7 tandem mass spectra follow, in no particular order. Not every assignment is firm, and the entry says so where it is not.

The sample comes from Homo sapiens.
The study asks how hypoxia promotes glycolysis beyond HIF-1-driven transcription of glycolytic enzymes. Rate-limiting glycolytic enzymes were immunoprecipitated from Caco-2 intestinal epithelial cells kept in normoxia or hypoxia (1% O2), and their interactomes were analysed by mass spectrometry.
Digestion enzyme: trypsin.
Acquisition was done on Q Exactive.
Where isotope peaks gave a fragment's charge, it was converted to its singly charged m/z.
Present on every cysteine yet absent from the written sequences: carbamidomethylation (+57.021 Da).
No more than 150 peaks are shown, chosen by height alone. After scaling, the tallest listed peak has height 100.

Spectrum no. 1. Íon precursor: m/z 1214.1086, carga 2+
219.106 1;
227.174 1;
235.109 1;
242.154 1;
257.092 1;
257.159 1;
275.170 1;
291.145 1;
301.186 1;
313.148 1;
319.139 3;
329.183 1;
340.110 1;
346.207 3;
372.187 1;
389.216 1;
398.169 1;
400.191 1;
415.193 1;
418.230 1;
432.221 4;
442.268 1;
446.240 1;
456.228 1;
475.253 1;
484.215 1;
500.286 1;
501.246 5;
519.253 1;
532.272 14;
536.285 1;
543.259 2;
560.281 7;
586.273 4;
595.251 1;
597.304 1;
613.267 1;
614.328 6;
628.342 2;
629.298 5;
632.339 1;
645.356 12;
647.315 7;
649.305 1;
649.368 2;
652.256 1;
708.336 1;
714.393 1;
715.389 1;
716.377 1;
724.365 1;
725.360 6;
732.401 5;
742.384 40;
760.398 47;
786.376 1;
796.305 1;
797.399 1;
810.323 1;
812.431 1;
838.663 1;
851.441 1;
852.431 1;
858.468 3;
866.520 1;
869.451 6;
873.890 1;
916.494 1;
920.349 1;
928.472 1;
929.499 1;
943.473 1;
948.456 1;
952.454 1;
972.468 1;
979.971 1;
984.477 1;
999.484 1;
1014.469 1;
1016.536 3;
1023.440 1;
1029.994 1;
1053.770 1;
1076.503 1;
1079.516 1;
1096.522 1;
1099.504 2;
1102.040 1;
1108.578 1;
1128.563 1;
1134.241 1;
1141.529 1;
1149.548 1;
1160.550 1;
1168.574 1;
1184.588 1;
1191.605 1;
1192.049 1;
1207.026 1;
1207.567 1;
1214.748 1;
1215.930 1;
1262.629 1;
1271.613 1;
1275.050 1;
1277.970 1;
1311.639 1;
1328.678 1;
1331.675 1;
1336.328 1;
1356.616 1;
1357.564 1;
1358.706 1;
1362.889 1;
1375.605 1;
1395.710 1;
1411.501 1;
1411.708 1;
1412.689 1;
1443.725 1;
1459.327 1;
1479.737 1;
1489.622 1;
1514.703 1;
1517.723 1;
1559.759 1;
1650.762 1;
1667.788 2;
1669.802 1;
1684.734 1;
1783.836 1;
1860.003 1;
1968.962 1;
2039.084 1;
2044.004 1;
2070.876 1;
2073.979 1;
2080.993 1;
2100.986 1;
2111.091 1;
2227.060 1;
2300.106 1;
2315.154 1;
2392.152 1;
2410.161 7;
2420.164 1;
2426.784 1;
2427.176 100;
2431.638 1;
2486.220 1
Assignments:
y4: 418.230
y15: 1667.788
y20(2+): 1128.563
b3 +NGF: 319.139
b4 +I: 432.221
b5 +Q: 560.281
b6 +S: 647.315
b7 +L: 760.398
b16: 1783.836
b19 +ILA: 2080.993
y3-H2O: 329.183
y15-NH3: 1650.762
b4-NH3: 415.193
b5-NH3: 543.259
b6-H2O: 629.298
b7-H2O: 742.384
b9-H2O: 1023.440
b20-H2O(2+): 1096.522
a3: 291.145
a7: 732.401
internal FIQ: 389.216
internal IQSL: 442.268
internal GFIQ: 446.240
Proposed peptide: NGFIQSLKDDPSVSKEILAEAK and a calcium ion in place of two protons (+37.947 Da), position not fixed by the fragments (uncertain)

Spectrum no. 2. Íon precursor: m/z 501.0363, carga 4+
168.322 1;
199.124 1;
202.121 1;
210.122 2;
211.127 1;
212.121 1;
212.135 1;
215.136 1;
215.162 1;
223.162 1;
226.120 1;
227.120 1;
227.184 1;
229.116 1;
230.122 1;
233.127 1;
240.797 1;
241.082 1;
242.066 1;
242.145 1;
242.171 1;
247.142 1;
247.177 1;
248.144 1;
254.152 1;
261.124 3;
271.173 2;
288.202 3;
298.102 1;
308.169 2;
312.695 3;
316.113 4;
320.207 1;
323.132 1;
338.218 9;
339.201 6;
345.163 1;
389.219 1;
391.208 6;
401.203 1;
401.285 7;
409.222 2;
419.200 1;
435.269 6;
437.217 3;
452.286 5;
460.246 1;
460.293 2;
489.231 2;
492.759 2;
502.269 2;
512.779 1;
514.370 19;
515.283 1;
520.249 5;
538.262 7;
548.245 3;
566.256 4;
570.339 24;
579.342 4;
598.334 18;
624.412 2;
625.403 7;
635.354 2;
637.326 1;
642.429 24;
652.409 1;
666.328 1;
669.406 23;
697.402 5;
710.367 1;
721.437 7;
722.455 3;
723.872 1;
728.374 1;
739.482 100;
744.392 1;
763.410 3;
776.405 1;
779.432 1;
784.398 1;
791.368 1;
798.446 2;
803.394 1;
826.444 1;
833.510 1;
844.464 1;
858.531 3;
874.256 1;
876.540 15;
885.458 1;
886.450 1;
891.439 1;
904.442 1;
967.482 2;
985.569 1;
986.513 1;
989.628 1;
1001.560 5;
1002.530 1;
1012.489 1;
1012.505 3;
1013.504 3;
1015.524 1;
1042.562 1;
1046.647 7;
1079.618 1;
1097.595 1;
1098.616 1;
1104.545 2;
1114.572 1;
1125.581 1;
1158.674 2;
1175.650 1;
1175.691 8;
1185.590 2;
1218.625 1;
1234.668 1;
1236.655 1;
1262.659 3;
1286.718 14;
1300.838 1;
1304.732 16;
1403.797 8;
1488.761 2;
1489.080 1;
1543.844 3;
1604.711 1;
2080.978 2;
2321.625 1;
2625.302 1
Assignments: nothing assigned
Proposed peptide: none found

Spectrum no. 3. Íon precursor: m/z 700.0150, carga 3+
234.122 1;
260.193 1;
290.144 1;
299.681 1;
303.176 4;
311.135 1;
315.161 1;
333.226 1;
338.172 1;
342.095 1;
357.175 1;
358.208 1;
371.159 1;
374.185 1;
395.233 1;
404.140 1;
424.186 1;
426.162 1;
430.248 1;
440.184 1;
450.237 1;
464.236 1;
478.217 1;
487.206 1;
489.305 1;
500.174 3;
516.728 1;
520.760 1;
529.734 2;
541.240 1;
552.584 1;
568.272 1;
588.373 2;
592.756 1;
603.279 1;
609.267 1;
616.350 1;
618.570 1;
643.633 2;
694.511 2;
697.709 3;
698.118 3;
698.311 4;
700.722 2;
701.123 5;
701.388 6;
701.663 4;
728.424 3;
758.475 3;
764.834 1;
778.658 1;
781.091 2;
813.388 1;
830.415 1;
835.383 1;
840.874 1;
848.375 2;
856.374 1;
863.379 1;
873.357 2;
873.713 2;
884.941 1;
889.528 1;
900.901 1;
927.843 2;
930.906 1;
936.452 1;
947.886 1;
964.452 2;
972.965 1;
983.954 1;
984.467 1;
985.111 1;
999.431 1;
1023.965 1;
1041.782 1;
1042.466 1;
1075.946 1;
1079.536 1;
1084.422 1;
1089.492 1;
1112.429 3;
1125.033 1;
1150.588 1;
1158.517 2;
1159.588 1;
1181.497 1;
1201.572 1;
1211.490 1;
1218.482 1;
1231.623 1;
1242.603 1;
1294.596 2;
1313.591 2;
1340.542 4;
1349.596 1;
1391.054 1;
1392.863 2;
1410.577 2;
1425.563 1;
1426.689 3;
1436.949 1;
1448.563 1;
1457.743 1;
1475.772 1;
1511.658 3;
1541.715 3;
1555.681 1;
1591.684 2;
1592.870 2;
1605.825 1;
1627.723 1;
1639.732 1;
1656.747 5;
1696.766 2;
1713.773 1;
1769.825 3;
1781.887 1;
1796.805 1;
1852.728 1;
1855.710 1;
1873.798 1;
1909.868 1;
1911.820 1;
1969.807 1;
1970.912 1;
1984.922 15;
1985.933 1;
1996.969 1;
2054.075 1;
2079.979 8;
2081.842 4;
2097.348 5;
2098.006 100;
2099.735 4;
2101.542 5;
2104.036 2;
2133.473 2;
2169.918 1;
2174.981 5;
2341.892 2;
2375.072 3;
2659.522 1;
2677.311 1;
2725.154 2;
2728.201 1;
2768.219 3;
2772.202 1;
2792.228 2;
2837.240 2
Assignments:
y4: 489.305
y5 +V: 588.373
y7 +GL: 758.475
y12: 1426.689
y13 +D: 1541.715
y14 +D: 1656.747
y15 +I: 1769.825
y17(2+) +GT: 964.452
y18 +G: 1984.922
b10: 1112.429
b11 +V: 1211.490
b12 +E: 1340.542
y3-H2O: 358.208
y14-NH3: 1639.732
y17-H2O: 1909.868
y18-H2O(2+): 983.954
b15-H2O: 1591.684
precursor: 2098.006
y18 isotope: 1985.933
Proposed peptide: LGGTIDDCELVEGLVLTQK + a potassium ion in place of a proton (+37.956 Da) (site open) (probable)
Protein match: T-complex protein 1 subunit delta (CCT4, P50991)
Protein positions: 214-232
Taxon: Homo sapiens

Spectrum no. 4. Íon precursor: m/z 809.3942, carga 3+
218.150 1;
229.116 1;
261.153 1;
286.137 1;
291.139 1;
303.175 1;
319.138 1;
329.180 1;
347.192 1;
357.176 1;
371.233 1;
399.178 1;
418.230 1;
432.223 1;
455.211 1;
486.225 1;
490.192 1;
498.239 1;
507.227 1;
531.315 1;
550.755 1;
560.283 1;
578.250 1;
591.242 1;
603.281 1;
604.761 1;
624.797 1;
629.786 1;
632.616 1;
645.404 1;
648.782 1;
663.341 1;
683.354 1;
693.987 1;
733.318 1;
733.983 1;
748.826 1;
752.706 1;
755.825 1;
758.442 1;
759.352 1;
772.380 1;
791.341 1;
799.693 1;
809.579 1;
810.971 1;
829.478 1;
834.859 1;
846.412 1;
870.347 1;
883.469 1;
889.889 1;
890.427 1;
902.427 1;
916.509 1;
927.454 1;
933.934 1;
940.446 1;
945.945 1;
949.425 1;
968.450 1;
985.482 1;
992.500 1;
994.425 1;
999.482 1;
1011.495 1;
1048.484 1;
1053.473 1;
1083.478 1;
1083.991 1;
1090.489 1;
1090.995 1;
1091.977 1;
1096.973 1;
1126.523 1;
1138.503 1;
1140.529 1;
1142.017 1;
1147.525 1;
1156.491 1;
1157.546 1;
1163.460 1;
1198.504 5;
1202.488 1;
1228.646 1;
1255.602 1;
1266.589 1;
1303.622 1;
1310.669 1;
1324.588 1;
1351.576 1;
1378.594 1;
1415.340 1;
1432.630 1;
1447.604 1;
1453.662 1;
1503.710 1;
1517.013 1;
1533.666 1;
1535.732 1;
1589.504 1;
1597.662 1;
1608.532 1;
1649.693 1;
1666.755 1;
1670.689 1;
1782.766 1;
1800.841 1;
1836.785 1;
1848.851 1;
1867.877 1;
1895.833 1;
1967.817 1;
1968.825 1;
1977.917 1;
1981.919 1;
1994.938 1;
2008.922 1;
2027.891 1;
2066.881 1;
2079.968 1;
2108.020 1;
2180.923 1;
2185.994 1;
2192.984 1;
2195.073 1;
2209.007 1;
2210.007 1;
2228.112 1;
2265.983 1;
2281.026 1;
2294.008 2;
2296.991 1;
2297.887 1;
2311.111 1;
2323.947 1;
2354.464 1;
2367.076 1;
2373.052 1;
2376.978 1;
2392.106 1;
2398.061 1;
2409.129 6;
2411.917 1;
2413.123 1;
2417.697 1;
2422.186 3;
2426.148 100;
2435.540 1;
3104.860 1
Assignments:
y2 +AK: 218.150
y3 +E: 347.192
y4 +A: 418.230
y5 +L: 531.315
y7 +NL: 758.442
y8 +A: 829.478
y9 +S: 916.509
y12 +PSQ: 1228.646
y17(2+): 933.934
y18 +Q: 1994.938
y19 +I: 2108.020
b3 +NGF: 319.138
b4 +I: 432.223
b5 +Q: 560.283
b8 +S(ph)LK: 968.450
b9 +D: 1083.478
b10 +D: 1198.504
b13(2+) +PSQ: 755.825
b15(2+) +SA: 834.859
b16 +N: 1782.766
b17 +L: 1895.833
b18 +L: 2008.922
b19 +A: 2079.968
b20 +E: 2209.007
b21(2+) +A: 1140.529
y3-H2O: 329.180
y13-H2O(2+): 663.341
y17-H2O: 1848.851
y18-NH3: 1977.917
b10-NH3(2+): 591.242
precursor: 2426.148
b20 isotope: 2210.007
Proposed peptide: NGFIQS(ph)LKDDPSQSANLLAEAK (uncertain)

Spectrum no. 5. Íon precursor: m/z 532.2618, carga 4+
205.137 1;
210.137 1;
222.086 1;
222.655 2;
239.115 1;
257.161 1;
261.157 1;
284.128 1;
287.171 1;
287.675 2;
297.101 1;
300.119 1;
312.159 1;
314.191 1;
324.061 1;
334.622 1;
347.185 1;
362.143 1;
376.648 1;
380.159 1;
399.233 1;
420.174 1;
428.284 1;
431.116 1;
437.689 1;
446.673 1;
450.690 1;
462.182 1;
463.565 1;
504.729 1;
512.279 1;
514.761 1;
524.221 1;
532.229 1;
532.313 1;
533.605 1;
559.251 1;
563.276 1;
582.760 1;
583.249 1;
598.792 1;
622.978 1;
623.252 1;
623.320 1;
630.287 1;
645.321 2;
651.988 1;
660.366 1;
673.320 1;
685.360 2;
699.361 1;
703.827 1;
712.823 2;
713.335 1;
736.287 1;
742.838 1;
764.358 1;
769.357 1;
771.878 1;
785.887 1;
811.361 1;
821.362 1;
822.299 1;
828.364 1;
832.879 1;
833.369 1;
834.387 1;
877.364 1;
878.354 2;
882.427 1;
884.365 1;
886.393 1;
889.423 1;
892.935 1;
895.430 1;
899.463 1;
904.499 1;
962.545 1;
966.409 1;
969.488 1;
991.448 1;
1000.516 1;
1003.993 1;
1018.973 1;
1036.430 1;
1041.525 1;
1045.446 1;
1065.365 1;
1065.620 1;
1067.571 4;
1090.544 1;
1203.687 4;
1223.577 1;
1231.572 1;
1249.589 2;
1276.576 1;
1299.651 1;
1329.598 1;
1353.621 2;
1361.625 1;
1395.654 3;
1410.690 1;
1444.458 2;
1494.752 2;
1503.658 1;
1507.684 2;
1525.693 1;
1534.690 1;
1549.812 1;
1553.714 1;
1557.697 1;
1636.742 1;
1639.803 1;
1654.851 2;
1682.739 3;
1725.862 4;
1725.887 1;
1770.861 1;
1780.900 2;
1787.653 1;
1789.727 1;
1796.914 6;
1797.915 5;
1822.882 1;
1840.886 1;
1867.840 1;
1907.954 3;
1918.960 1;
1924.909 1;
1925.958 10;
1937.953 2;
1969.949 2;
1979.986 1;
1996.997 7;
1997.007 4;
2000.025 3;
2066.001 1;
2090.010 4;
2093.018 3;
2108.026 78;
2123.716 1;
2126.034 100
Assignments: nothing assigned
Proposed peptide: unidentified

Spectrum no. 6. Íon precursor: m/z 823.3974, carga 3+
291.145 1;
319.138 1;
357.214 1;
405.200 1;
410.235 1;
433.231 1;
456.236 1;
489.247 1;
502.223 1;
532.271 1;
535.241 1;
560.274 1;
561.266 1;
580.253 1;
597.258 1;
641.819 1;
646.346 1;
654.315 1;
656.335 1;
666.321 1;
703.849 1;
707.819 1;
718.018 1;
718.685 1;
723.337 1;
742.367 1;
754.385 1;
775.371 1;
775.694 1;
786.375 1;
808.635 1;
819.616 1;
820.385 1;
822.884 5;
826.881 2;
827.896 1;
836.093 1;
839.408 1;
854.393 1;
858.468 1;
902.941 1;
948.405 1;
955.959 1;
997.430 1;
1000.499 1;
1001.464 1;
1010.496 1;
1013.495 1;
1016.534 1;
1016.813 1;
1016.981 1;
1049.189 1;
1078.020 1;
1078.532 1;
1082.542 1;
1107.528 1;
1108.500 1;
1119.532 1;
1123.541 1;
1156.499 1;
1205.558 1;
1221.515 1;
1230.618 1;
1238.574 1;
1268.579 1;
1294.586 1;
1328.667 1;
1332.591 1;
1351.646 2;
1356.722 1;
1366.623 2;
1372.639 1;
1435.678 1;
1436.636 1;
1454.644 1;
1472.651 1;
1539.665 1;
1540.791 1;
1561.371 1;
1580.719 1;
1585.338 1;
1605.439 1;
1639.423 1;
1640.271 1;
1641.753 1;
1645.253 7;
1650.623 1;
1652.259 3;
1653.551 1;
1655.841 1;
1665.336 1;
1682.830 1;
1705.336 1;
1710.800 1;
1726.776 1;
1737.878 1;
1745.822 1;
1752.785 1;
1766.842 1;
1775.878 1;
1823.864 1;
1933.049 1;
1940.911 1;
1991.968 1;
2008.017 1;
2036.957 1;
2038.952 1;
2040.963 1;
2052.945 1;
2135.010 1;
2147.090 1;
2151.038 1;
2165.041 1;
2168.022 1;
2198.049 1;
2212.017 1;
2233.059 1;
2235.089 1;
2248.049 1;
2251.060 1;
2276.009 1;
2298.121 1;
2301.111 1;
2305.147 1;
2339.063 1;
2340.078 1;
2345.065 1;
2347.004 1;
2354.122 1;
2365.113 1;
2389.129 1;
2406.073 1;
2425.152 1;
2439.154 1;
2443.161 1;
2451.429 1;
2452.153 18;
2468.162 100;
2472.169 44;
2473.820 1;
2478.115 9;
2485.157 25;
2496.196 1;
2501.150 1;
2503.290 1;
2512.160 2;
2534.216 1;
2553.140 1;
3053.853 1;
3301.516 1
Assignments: nothing assigned
Proposed peptide: no confident match

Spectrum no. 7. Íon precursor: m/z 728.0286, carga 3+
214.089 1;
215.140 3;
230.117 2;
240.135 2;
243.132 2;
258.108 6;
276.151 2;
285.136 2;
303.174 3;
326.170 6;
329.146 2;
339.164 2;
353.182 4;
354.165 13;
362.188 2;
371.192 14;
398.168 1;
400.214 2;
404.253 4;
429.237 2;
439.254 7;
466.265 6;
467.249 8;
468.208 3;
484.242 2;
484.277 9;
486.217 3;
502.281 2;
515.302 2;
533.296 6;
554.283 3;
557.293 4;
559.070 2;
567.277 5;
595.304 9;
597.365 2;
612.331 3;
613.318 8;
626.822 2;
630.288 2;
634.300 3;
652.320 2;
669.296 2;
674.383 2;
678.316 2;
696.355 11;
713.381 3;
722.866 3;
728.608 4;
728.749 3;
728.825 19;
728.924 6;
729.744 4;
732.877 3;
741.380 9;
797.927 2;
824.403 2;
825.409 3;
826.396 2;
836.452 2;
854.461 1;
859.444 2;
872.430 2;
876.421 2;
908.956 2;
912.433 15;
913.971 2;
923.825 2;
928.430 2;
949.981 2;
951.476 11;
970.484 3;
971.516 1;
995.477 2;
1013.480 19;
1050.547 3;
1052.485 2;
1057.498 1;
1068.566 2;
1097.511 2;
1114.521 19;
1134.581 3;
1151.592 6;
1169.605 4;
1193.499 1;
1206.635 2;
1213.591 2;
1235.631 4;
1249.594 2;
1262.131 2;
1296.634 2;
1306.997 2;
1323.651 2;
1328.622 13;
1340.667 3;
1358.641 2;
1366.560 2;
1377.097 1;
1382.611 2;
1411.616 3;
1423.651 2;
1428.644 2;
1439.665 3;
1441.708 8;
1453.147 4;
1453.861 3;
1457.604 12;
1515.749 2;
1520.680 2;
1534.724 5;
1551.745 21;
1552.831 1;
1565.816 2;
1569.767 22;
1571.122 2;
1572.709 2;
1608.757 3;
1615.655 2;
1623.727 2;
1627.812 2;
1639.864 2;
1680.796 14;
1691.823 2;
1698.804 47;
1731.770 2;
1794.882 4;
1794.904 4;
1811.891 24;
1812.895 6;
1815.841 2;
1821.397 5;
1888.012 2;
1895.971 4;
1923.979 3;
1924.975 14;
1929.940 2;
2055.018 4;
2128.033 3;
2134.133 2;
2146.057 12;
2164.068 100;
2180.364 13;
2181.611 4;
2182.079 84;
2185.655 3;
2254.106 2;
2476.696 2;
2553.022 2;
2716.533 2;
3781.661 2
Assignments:
y3 +KEK: 404.253
y4 +E: 533.296
y5 +Y: 696.355
y6 +E: 825.409
y7 +S: 912.433
y8 +T: 1013.480
y9 +T: 1114.521
y10 +V: 1213.591
y11 +D: 1328.622
y12 +L: 1441.708
y13 +Q: 1569.767
y14 +E: 1698.804
y15 +I: 1811.891
y16 +I: 1924.975
b2 +QE: 258.108
b3 +I: 371.192
b4 +I: 484.277
b5 +E: 613.318
b6 +Q: 741.380
b7 +L: 854.461
b9 +DV: 1068.566
b10 +T: 1169.605
y8-H2O: 995.477
y9-NH3: 1097.511
y13-H2O: 1551.745
y14-H2O: 1680.796
y15-NH3: 1794.882
b3-H2O: 353.182
b3-NH3: 354.165
b4-H2O: 466.265
b4-NH3: 467.249
b5-H2O: 595.304
b7-H2O: 836.452
b8-H2O: 951.476
b9-H2O: 1050.547
b10-H2O: 1151.592
b12-NH3: 1340.667
a2: 230.117
a6: 713.381
precursor: 2182.079
internal LDVT: 429.237
internal EQLD: 486.217
y15 isotope: 1812.895
Proposed peptide: QEIIEQLDVTTSEYEKEK (secure)
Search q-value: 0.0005
Protein match: 60 kDa heat shock protein, mitochondrial (HSPD1, P10809)
Protein positions: 372-389
Taxon: Homo sapiens